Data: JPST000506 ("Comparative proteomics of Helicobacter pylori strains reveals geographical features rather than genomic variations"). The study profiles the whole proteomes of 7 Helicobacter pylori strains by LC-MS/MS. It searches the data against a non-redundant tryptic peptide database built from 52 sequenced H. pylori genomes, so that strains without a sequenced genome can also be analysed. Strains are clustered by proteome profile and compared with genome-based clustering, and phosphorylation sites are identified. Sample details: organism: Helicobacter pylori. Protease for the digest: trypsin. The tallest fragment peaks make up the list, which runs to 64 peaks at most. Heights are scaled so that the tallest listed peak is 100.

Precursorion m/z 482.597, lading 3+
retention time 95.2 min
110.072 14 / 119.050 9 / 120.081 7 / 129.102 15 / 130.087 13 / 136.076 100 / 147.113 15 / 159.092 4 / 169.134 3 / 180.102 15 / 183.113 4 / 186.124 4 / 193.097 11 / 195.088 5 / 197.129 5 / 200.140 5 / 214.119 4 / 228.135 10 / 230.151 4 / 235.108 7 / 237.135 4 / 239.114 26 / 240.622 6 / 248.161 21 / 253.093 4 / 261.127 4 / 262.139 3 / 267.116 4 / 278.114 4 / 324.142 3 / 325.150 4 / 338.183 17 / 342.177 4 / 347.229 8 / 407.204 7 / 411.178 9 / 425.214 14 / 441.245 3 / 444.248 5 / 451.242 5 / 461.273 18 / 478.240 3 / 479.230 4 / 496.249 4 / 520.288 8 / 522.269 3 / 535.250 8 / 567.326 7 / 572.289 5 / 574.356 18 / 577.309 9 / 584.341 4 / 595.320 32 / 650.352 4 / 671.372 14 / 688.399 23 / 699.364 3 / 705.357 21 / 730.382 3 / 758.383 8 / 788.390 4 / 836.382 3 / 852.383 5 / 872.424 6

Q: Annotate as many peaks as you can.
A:
- 136.08: imm(Y)
- 595.32: b6+
- 239.11: b2+
- 688.40: y6+
- 248.16: y2+
- 461.27: y4+
- 574.36: y5+
- 338.18: b3+
- 129.10: y1-H2O+
- 147.11: y1+
- 671.37: y6-NH3+
- 425.21: b4+
- 110.07: imm(H)
- 130.09: y1-NH3+
- 228.14: internal-NL
- 577.31: b6-H2O+
- 347.23: y3+
- 520.29: b5-H2O+
- 758.38: b7+
- 407.20: b4-H2O+
- 567.33: a6+
- 872.42: b8+
- 200.14: internal-NL-CO
- 444.25: y4-NH3+
- 278.11: internal-YN
- 342.18: internal-NLN
- 214.12: internal-NV
- 186.12: internal-NV-CO
- 230.15: y2-H2O+
- 237.14: internal-HV
- 441.25: internal-NLNV

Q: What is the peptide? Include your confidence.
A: THVSLGYNLNVTK
Posterior probability: 0.99

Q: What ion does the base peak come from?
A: m/z 136.076 is assigned as imm(Y), that is, the immonium ion of tyrosine.

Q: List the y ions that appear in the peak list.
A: y1, y2, y3, y4, y5 and y6.

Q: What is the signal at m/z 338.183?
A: mz=338.183; ion=b3+; description=the first 3 residues (THV), charge 1+